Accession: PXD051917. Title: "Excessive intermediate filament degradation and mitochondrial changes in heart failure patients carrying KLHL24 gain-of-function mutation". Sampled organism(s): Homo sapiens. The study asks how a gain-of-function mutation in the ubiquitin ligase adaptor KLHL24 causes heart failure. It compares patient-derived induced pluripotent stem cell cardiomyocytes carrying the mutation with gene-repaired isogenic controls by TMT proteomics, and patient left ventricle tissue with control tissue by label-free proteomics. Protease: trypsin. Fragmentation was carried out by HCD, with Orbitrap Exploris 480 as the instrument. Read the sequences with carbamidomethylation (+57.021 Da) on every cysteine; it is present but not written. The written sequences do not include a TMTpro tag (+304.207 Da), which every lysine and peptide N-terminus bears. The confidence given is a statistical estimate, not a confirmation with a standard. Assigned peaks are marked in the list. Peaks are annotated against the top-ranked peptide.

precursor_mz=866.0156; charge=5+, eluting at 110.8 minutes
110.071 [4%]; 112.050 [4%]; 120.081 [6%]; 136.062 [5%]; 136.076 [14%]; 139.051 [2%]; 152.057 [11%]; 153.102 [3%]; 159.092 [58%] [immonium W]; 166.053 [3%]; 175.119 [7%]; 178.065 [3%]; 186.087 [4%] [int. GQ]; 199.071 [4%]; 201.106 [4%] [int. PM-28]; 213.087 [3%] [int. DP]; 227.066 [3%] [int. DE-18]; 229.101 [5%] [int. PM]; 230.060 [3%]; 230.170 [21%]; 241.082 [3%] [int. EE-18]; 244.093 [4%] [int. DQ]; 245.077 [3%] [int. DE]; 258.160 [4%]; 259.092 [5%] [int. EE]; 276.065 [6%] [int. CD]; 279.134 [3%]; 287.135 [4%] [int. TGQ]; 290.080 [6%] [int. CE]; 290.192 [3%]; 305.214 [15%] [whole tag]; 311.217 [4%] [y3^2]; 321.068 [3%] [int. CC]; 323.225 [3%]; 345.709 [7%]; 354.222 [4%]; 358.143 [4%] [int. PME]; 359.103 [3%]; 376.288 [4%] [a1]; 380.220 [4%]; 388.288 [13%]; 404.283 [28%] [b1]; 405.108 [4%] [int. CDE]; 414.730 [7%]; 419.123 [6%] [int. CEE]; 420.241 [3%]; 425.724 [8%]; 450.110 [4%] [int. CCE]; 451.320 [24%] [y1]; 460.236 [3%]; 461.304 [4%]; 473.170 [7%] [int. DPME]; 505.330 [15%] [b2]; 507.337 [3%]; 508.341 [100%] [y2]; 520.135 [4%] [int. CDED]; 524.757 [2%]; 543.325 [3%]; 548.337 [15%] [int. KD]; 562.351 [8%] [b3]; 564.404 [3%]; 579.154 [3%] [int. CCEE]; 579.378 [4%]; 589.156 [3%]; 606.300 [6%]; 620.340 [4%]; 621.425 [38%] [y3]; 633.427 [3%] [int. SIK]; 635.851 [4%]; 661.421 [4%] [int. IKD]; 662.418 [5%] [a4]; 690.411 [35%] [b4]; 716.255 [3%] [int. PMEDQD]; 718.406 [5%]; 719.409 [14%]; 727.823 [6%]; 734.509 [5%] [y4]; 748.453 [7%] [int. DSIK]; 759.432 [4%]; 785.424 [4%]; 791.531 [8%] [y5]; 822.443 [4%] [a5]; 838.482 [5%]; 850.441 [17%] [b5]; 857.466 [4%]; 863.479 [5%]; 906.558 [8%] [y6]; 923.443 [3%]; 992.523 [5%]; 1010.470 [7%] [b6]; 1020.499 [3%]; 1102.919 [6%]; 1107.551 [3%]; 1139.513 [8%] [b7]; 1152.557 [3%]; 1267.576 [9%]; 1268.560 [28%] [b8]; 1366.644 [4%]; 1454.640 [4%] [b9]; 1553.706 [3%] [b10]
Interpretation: VTGQCCEEWVCDEDSIKDPMEDQDGLLGK (prob. 99%)
Modified residues: only the fixed ones | Formula: C163[13C]21H292N40[15N]6O64S4 | Theoretical neutral mass: 4325.0418 Da | Backbone bonds with an ion: 16 of 28 | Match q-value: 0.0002 | Protein match: CCN family member 1 (CCN1, O00622) | Position in protein: 153-181 | Residues the ladder does not order: C11-Q23